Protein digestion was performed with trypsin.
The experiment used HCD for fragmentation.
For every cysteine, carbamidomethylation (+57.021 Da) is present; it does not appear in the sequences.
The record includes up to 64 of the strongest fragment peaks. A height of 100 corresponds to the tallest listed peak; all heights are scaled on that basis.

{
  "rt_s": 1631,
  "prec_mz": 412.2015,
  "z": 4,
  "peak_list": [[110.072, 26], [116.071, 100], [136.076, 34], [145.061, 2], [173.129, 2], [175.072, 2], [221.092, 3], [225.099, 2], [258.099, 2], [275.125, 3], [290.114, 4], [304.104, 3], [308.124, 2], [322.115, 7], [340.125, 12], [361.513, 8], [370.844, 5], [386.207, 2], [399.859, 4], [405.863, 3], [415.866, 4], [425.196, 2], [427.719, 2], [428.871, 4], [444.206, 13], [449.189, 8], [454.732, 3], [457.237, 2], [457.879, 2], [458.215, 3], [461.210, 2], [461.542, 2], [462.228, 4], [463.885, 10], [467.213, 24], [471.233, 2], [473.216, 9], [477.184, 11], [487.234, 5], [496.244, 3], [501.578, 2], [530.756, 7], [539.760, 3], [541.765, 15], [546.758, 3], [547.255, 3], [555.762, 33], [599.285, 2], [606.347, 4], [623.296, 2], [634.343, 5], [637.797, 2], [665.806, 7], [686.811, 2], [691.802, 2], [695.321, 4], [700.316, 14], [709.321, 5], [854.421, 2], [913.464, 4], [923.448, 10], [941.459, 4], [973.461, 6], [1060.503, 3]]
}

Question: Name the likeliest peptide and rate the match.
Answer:
* DSHHPARTAHYGSLP, probability 0.99

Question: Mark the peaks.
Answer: 110.07 [imm(H)], 116.07 [y1], 136.08 [imm(Y)], 145.06 [internal GS], 175.07 [a2], 221.09 [internal YG], 225.10 [internal SH], 275.13 [internal HH], 290.11 [internal YGS-H2O], 308.12 [internal YGS], 322.12 [b3-H2O], 340.13 [b3], 370.84 [b10^3], 425.20 [b11^3], 444.21 [b12^3], 449.19 [a4], 473.22 [b13^3], 477.18 [b4], 487.23 [b9^2], 546.76 [b10-H2O^2], 547.26 [b10-H2O^2 iso1], 555.76 [b10^2], 634.34 [internal PARTAH], 665.81 [b12^2], 700.32 [b13-H2O^2], 709.32 [b13^2], 973.46 [b9]

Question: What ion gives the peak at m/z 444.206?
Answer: The signal at m/z 444.206 corresponds to b12^3, namely the first 12 residues (DSHHPARTAHYG), charge 3+.

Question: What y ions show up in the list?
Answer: y1.

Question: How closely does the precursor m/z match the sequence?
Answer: m/z (calc) = 412.2012; error = +0.7 ppm.

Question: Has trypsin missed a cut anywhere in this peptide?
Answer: Yes; the enzyme missed 1, after R7.